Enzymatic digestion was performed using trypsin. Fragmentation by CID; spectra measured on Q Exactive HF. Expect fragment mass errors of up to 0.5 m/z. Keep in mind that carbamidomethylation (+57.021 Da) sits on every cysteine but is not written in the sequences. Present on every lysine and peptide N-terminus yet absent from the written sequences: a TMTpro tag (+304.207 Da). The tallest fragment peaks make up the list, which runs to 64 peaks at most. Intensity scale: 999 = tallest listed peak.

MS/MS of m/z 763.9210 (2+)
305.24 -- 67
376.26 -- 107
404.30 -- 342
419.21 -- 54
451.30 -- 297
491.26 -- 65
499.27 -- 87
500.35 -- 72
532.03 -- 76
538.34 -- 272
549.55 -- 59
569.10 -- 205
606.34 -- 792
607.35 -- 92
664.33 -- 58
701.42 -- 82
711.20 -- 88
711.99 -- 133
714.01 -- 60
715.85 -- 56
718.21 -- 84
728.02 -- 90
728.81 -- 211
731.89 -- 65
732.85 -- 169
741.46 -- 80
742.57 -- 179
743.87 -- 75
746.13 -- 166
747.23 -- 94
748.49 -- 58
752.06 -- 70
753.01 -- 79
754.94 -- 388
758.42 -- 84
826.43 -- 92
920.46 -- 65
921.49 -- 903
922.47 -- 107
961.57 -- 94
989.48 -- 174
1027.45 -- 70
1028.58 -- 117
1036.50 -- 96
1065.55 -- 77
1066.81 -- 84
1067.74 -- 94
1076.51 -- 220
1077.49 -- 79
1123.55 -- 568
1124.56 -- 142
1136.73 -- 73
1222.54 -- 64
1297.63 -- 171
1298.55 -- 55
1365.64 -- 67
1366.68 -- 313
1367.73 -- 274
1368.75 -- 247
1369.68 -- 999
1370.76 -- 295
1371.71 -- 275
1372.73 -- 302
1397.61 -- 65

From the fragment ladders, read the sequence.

The neutral mass calculated from the precursor m/z 763.9210 and charge 2+ is 1525.827 Da.

Reading the y ions from the C-terminus, with water plus a proton (19.018) as the start:
y1 451.30: +432.28 = K(+304.21)
y2 538.34: +87.04 = S
y3 701.42: +163.08 = Y
y4 758.42: +57.00 = G
y5 921.49: +163.07 = Y
y6 1036.50: +115.01 = D
y7 1123.55: +87.05 = S
Final y -> MH+: 403.28 = V with the terminal +304.21

b ions read from the N-terminal end; the starting point is a proton (1.007):
b1 404.30: +403.29 = V with the terminal +304.21
b2 491.26: +86.96 = S
b3 606.34: +115.08 = D
b5 826.43: +220.09 = tentatively G + Y, order unknown
b6 989.48: +163.05 = Y
b7 1076.51: +87.03 = S
Delta (MH+ - H2O - last b): 432.31 = K(+304.21)

It matches VSDYGYSK, which is 1525.827 Da by calculation.

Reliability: confident, 99%
Peak assignments:
376.26 a1
404.30 b1
451.30 y1
491.26 b2
538.34 y2
606.34 b3
607.35 b3 isotope
701.42 y3
741.46 y4-NH3 or a4
754.94 prec-H2O^2
758.42 y4
826.43 b5
921.49 y5
922.47 y5 isotope
989.48 b6
1036.50 y6
1076.51 b7
1077.49 b7 isotope
1123.55 y7
1124.56 y7 isotope